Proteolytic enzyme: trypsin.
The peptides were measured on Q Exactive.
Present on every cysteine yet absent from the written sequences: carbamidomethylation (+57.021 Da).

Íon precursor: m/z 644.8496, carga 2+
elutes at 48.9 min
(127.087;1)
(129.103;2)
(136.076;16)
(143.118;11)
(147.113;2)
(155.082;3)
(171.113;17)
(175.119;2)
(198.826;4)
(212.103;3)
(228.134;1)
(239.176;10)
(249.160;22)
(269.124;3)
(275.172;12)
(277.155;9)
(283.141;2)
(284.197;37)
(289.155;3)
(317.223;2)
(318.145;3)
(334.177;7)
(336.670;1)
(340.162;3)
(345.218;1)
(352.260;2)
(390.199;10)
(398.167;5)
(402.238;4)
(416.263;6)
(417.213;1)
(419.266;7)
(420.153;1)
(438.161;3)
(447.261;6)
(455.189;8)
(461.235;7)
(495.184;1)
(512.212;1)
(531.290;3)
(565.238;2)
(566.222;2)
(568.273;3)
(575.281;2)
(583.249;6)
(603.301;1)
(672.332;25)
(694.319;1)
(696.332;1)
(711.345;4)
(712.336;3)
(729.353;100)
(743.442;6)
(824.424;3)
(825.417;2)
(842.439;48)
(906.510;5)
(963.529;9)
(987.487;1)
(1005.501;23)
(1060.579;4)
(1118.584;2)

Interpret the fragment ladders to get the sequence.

Charge 2+ and m/z 644.8496 put the neutral mass of the precursor at 1287.685 Da.

y ions in order from the C-terminus, measured from water plus a proton (19.018):
y1 147.113: +128.095 = K
y(n) 275.172: +128.059 = a gap, perhaps Q, or A + G
y(n) 390.199: +115.027 = D
y(n) 461.235: +71.036 = A
y(n) 575.281: +114.046 = N
y(n) 672.332: +97.051 = P
y(n) 729.353: +57.021 = G
y(n) 842.439: +113.086 = L/I
y(n) 1005.501: +163.062 = Y
y(n) 1118.584: +113.083 = L/I
Delta mass, final y ion to intact peptide (MH+): 170.11 = a gap, perhaps A + V, or G + L/I

b ions read from the N-terminal end; the starting point is a proton (1.007):
b2 171.113: +170.106 = a gap, perhaps A + V, or G + L/I
b3 284.197: +113.084 = L/I
b4 447.261: +163.064 = Y

These steps get as far as [170.106]LYLGPNAD[128.059]K, leaving the gaps open. L is written for L/I.

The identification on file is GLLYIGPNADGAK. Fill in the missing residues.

170.106: GL, 170.106 by calculation
128.059: GA, 128.059 by calculation
The whole peptide comes to 1287.682 Da, against 1287.685 measured.

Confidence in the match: almost certain
Fragment matches:
mz,ion
729.353,y8
842.439,y9
284.197,b3
672.332,y7
1005.501,y10
249.160,internal LY-CO
171.113,b2
136.076,Imm-Y
275.172,y3
143.118,a2
390.199,y4
277.155,internal LY
455.189,internal PNADG
419.266,a4
334.177,internal YIG
461.235,y5
447.261,b4
398.167,internal PNAD
711.345,y8-H2O
340.162,internal GPNA
824.424,y9-H2O
155.082,internal GP
269.124,internal GPN
212.103,internal PN
147.113,y1
575.281,y6
1118.584,y11
825.417,y9-NH3
129.103,y1-H2O
283.141,internal PNA
127.087,internal GP-CO
336.670,y7²⁺
987.487,y10-H2O
Another precursor seems to contribute: AGTPGYVLDGIAR, 2+, precursor 645.35. Ions: y1 175.119, y4 416.263, y5 531.290, y7 743.442, y8 906.510, y9 963.529, y10 1060.579